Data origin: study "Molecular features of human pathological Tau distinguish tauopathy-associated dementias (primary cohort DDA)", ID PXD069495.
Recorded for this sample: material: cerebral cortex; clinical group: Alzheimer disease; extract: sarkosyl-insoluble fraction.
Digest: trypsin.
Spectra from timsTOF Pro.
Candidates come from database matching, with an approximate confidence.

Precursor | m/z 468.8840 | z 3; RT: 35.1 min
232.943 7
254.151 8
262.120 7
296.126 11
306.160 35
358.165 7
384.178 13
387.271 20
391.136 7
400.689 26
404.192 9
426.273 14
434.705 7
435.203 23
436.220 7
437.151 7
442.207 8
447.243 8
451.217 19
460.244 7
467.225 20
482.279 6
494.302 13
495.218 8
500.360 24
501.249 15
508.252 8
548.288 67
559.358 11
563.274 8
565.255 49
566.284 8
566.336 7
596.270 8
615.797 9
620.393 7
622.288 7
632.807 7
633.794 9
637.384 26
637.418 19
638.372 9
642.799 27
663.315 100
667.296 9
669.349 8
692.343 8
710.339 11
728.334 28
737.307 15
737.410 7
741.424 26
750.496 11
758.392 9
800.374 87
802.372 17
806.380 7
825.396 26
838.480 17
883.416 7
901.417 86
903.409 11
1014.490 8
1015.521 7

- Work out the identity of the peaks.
  - y2 +MR, 306.160
- y3 +E, 435.203
- y4 +L, 548.288
- y5 +D, 663.315
- y6 +H, 800.374
- y6 2+, 400.689
- y7 +T, 901.417
- y7 2+, 451.217
- y8 +L, 1014.490
- y10 2+ +SE, 615.797
- b3 +C[Propionamide]SE, 391.136
- y7-H2O, 883.416
- y7-H2O 2+, 442.207
- y9-H2O 2+, 563.274
- int(LTHD), 467.225
- int(HDLE), 495.218

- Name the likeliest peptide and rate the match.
  - C[Propionamide]SELTHDLEMR (prob. 99%)

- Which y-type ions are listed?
  y2, y3, y4, y5, y6, y7, y8 and y10.